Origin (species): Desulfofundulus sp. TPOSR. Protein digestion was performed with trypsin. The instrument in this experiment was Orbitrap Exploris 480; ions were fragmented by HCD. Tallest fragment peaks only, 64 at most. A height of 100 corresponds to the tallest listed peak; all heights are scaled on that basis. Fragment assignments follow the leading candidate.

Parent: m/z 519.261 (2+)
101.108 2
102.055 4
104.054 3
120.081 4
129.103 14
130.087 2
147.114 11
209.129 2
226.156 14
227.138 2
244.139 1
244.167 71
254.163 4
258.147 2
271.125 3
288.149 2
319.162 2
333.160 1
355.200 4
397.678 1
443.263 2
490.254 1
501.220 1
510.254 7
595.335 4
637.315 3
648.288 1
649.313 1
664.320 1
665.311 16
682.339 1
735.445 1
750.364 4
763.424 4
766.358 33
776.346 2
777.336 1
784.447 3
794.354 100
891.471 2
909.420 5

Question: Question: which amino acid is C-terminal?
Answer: Lysine, i.e. K.

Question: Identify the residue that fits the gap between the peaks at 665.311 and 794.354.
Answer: For a gap of 129.043, the match is glutamate (E), with residue mass 129.043.

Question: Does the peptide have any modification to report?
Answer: No, none to report.

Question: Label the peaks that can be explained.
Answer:
| m/z | ion |
|---|---|
| 147.114 | y1 +K |
| 244.167 | y2 +P |
| 649.313 | y5 +EFE |
| 750.364 | y6 +T |
| 288.149 | b2 +MR |
| 665.311 | b5 +TEF |
| 333.160 | b5^2 |
| 794.354 | b6 +E |
| 397.678 | b6^2 |
| 129.103 | y1-18 |
| 130.087 | y1-17 |
| 226.156 | y2-18 |
| 227.138 | y2-17 |
| 355.200 | y3-18 |
| 271.125 | b2-17 |
| 501.220 | b4-17 |
| 648.288 | b5-17 |
| 776.346 | b6-18 |
| 777.336 | b6-17 |
| 637.315 | a5 |
| 766.358 | a6 |
| 510.254 | prec-18^2 |
| 101.108 | Imm-K |
| 102.055 | Imm-E |
| 104.054 | Imm-M |
| 120.081 | Imm-F |

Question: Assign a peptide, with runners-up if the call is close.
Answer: MRTEFEPK - confident

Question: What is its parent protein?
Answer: Methyl-viologen-reducing hydrogenase, delta subunit (SAMN02745219_00972, A0A1M6DMM7, Desulfofundulus thermosubterraneus), residues 3 to 10.